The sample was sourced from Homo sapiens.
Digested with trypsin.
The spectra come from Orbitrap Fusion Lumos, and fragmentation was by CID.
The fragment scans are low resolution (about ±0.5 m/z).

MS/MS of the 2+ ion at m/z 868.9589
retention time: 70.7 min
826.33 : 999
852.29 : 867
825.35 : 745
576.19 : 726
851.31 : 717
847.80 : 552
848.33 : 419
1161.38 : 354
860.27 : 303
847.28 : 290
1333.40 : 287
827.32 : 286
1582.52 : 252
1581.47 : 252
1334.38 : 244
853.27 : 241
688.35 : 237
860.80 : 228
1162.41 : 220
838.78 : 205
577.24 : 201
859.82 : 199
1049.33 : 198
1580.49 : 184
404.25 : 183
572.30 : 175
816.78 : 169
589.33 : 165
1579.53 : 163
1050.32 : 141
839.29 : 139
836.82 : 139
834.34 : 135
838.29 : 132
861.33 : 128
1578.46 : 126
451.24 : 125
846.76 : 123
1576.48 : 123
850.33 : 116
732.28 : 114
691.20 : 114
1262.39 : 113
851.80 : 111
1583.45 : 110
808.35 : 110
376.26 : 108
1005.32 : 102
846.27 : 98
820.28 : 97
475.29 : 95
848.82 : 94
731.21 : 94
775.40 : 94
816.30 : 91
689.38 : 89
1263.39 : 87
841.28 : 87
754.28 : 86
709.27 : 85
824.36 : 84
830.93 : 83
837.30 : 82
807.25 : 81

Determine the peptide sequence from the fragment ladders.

Precursor at m/z 868.9589 and 2+, hence neutral mass 1735.903 Da.

y-ion series, C-terminus onward, starting at 19.018 (water plus a proton):
y? 576.19: +557.17 = a gap, left open
y? 691.20: +115.01 = D
y? 820.28: +129.08 = E
y? 1049.33: +229.05 = a mass that would fit D + N, or Q + T
y? 1262.39: +213.06 = a mass that would fit G + R, or N + V
y? 1333.40: +71.01 = A
From the final y ion to the full peptide (MH+): 403.51 = V with the terminal +304.21

b ladder (N-terminus first), start = proton (1.007):
b1 404.25: +403.24 = V with the terminal +304.21
b2 475.29: +71.04 = A
b3 589.33: +114.04 = N
b4 688.35: +99.02 = V
b5 775.40: +87.05 = S
b6 846.27: +70.87 = A
b? 1161.38: +315.11 = a mass that would fit E + W
From the final b ion to the whole peptide (MH+ minus water): 557.52 = a gap, left open

The complement of y 820.28 lies 71.37 from b 846.27: A

Sequence with mass gaps: [TMTpro]-VANVSAAED(557.17 Da).

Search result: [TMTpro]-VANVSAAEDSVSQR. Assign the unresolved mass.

Gap 557.17 -> SVSQR (557.292)
The peptide's calculated mass is 1735.903 Da.

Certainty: 99%
Fragment ions: a1 = 376.26 | b1 = 404.25 | b2 = 475.29 | b3-NH3 = 572.30 | y5 = 576.19 | y5+i = 577.24 | b3 = 589.33 | b4 = 688.35 | b4+i = 689.38 | y6 = 691.20 | b5 = 775.40 | y7 = 820.28 | b6 = 846.27 | precursor-H2O(2+) = 860.27 | y10 = 1049.33 | y10+i = 1050.32 | b9 = 1161.38 | b9+i = 1162.41 | y12 = 1262.39 | y12+i = 1263.39 | y13 = 1333.40 | y13+i = 1334.38